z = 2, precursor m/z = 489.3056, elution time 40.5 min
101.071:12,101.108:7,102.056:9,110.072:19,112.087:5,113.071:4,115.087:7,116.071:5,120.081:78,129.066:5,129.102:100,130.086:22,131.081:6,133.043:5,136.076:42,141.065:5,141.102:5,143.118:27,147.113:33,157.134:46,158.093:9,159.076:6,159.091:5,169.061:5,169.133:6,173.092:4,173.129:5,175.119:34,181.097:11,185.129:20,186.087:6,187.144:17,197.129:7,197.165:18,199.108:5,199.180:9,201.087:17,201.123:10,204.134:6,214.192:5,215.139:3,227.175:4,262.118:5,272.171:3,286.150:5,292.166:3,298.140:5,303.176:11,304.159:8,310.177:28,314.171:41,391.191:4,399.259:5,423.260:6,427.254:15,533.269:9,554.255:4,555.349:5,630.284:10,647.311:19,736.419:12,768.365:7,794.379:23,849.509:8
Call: KIAELIYK (confidence 0.99)
Modifications: none
Chemical formula: C47H80N10O12
Precursor mass error: +0.9 ppm
Explained intensity: 31%
Cleavages seen: 5 of 7
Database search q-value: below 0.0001
Ions assigned:
- a1, 101.11
- immonium E, 102.06
- y1-H2O, 129.10
- y1-NH3, 130.09
- immonium Y, 136.08
- y1, 147.11
- a2, 214.19
- y2-H2O, 292.17
- y2, 310.18
- y3, 423.26
- b5, 555.35
- y6, 736.42
- y7, 849.51

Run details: organism=Mus musculus. Hippocampi homogenised in 25 mM ammonium bicarbonate, digested in-solution with trypsin, and analysed by label-free LC-MS/MS on a Q Exactive. Recorded for this sample: strain: C57BL/6J; material: hippocampus; time: 7 days after status epilepticus induction. For digestion, trypsin was used. Tandem mass spectra were obtained on Q Exactive.